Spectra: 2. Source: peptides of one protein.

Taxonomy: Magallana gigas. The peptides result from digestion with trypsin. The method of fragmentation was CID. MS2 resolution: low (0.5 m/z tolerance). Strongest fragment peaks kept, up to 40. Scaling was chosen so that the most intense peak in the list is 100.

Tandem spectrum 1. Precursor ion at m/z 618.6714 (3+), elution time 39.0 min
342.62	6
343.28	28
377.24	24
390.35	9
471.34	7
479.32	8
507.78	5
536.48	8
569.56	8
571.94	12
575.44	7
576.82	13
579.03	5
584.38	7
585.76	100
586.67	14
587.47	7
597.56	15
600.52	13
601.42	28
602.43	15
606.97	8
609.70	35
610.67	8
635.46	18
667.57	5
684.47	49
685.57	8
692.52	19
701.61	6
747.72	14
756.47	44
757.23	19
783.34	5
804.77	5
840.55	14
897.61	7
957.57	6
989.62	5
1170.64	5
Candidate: IRAYGPGLEGGVVNQPAR
Estimated confidence: secure
Lower-ranked matches: none in contention
Fragment annotation: 343.28 y3, 471.34 y4, 684.47 y6, 783.34 y7, 840.55 y8, 897.61 y9, 957.57 b9, 479.32 b9^2, 507.78 b10^2, 536.48 b11^2, 1170.64 b12, 585.76 b12^2, 635.46 b13^2, 692.52 b14^2, 756.47 b15^2, 576.82 b12-H2O^2, 747.72 b15-H2O^2, 685.57 y6 M+1

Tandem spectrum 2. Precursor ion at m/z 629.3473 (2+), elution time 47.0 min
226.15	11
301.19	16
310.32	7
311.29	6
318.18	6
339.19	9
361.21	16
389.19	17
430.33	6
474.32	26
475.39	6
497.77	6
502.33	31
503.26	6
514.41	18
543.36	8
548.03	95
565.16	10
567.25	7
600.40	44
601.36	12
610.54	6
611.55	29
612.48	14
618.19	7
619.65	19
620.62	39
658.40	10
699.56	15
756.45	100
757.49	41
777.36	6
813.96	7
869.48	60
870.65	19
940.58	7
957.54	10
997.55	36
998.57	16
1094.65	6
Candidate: YPGAIGVGIEGPK
Estimated confidence: secure
Lower-ranked matches: none in contention
Fragment annotation: 301.19 y3, 430.33 y4, 543.36 y5, 600.40 y6, 699.56 y7, 756.45 y8, 869.48 y9, 940.58 y10, 997.55 y11, 1094.65 y12, 548.03 y12^2, 318.18 b3, 389.19 b4, 502.33 b5, 658.40 b7, 957.54 b10, 226.15 y2-H2O, 361.21 a4, 474.32 a5, 620.62 prec-H2O^2, 503.26 b5 M+1, 601.36 y6 M+1, 757.49 y8 M+1, 870.65 y9 M+1, 998.57 y11 M+1

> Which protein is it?
Filamin-C (CGI_10003521, K1PW06).